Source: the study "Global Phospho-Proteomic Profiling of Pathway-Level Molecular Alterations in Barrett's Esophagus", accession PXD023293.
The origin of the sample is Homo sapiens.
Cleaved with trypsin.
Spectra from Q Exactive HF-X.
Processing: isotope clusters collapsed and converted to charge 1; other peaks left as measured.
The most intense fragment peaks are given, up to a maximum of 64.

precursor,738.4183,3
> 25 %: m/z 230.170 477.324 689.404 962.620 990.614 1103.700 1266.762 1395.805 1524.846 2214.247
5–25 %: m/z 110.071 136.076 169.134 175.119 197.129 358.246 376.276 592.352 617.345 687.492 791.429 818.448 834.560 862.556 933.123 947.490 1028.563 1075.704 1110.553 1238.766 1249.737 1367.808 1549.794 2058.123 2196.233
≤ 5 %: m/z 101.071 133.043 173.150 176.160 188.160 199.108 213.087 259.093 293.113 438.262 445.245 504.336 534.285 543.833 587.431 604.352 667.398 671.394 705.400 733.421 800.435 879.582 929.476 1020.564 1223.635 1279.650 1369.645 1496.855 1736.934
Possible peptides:
1. (tmt)-K(tmt)QFQLYEEPDTK(tmt), 0.99
Formula: C93[13C]12H164N19[15N]3O29
Calculated monoisotopic mass: 2212.2348 Da
Precursor error: -0.8 ppm
Cleavages seen: 11 of 11
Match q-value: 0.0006
Source protein: A-kinase anchor protein 8 (AKAP8, O43823)
Location: 306-317
Stretches of unproven order: none
Ions assigned:
mz,ion
101.071,Q immonium
136.076,Y immonium
213.087,int PD
230.170,intact tag
259.093,int EE
293.113,int YE
358.246,b2 2+
376.276,y1
477.324,y2
587.431,b1
592.352,y3
671.394,y4-H2O
687.492,a2
689.404,y4
800.435,y5-H2O
818.448,y5
834.560,a3
862.556,b3
929.476,y6-H2O
947.490,y6
962.620,a4
990.614,b4
1075.704,a5
1103.700,b5
1110.553,y7
1223.635,y8
1238.766,a6
1249.737,b6-NH3
1266.762,b6
1367.808,a7
1395.805,b7
1496.855,a8
1524.846,b8
1736.934,b10